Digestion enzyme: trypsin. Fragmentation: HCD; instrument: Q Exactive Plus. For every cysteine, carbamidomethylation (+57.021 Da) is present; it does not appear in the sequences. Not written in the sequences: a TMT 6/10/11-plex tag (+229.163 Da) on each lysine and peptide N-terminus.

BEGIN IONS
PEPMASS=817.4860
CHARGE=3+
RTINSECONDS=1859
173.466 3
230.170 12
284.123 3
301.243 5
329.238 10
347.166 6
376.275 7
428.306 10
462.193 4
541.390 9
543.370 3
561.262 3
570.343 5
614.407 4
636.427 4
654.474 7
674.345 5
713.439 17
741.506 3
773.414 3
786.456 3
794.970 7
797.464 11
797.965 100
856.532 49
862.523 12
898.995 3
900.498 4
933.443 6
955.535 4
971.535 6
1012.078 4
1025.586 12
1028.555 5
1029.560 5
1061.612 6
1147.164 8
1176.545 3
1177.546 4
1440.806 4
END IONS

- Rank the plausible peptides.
  VVILSDPKDYPEFLK
Assignment confidence: 99%

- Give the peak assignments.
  {"y1 +K": 376.275, "y3 +FL": 636.427, "y5 +PE": 862.523, "y6 +Y": 1025.586, "y9²⁺ +PKD": 797.965, "y11²⁺ +SD": 898.995, "y12²⁺ +L": 955.535, "y13²⁺ +I": 1012.078, "y14²⁺ +V": 1061.612, "b1 +V": 329.238, "b2 +V": 428.306, "b3 +I": 541.390, "b4 +L": 654.474, "b5 +S": 741.506, "b6 +D": 856.532, "b9²⁺ +PKD": 713.439, "b10²⁺ +Y": 794.970, "b10-NH3²⁺": 786.456, "a1": 301.243, "internal DPK": 570.343, "whole tag": 230.170}

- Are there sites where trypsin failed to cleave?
  1, on the C-terminal side of K8.